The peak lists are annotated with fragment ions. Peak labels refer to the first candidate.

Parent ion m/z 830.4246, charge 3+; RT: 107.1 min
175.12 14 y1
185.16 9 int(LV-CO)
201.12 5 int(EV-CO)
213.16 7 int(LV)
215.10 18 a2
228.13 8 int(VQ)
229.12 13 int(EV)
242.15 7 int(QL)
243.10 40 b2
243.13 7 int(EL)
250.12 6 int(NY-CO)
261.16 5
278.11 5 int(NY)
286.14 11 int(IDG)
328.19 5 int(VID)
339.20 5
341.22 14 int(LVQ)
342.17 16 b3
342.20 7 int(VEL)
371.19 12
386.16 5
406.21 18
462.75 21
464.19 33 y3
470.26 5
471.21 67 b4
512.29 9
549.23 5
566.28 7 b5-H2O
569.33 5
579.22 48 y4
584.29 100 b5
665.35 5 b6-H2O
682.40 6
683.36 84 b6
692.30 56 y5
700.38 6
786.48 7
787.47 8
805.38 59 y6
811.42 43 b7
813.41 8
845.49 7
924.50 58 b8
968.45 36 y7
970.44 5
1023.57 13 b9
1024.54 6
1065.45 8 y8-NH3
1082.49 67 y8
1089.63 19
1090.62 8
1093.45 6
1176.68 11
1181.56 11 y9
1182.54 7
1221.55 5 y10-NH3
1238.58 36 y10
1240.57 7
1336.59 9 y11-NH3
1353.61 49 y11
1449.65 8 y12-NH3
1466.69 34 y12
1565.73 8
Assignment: [Delta:H(2)C(2)]-SEVELVQLVIDGVNYLIDC[Carbamidomethyl]ER
Probability correct: 70%
Precursor neutral mass: 2488.252 Da

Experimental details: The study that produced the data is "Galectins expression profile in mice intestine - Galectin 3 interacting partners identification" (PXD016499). The sample was taken from Mus musculus. Sample details: strain: C57BL/6; material: jejunum enterocytes. Digestion was done with trypsin. The fragmentation method was HCD.